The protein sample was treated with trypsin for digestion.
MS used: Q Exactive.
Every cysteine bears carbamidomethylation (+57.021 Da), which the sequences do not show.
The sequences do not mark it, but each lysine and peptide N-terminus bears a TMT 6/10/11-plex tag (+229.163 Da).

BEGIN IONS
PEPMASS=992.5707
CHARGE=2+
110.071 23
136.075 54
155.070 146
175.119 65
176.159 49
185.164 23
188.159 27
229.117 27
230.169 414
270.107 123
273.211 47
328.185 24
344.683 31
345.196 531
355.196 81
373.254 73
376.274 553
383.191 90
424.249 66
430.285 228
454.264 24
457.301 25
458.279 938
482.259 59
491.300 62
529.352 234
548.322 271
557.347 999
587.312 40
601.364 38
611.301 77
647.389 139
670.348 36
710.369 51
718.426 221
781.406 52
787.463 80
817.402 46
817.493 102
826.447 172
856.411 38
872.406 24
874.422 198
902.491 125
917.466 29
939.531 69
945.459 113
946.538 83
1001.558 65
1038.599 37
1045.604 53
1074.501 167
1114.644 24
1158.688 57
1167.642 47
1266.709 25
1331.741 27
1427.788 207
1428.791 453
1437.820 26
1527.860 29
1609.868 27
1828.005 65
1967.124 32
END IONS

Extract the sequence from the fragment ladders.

The precursor m/z of 992.5707 at charge 2+ translates to a neutral mass of 1983.127 Da.

Stepping through the y ions from the C-terminus, beginning from water plus a proton (19.018):
y1 376.274: +357.256 = K(+229.16)
y2 491.300: +115.026 = D
y3 548.322: +57.022 = G
y4 647.389: +99.067 = V
y5 718.426: +71.037 = A
y6 817.493: +99.067 = V
y7 946.538: +129.045 = E
y8 1045.604: +99.066 = V
y9 1158.688: +113.084 = L/I
y? 1427.788: +269.100 = a gap that this step does not resolve
From the end of the y ladder to the whole peptide (MH+): 556.35 = a gap that this step does not resolve

b series, N-terminal end first, starting from the mass of a proton (1.007):
b1 345.196: +344.189 = D with the terminal +229.16
b2 458.279: +113.083 = L/I
b3 557.347: +99.068 = V
b? 826.447: +269.100 = a gap that this step does not resolve
b? 939.531: +113.084 = L/I
b? 1038.599: +99.068 = V
b? 1167.642: +129.043 = E
b? 1266.709: +99.067 = V

Result: DLV[gap 269.100]LVEVAVGDK, incomplete where a mass is shown. I and L are not distinguished.

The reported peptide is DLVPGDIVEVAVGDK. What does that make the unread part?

The gap of 269.100 is PGD, calculated 269.101.
Peptide mass: 1983.129 Da (calculated).

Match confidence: 0.99
Ion assignments: y_1 (376.274), y_2 (491.300), y_3 (548.322), y_4 (647.389), y_5 (718.426), y_6 (817.493), y_7 (946.538), y_8 (1045.604), y_9 (1158.688), y_12 (1427.788), b_1 (345.196), b_2 (458.279), b_3 (557.347), b_6 (826.447), b_7 (939.531), b_8 (1038.599), b_9 (1167.642), b_10 (1266.709), a_2 (430.285), a_3 (529.352), int(DI) (229.117), int(PGD) (270.107), int(DIV) (328.185), int(PGDI) (383.191), int(PGDIV) (482.259), int(PGDIVE) (611.301), intact tag (230.169)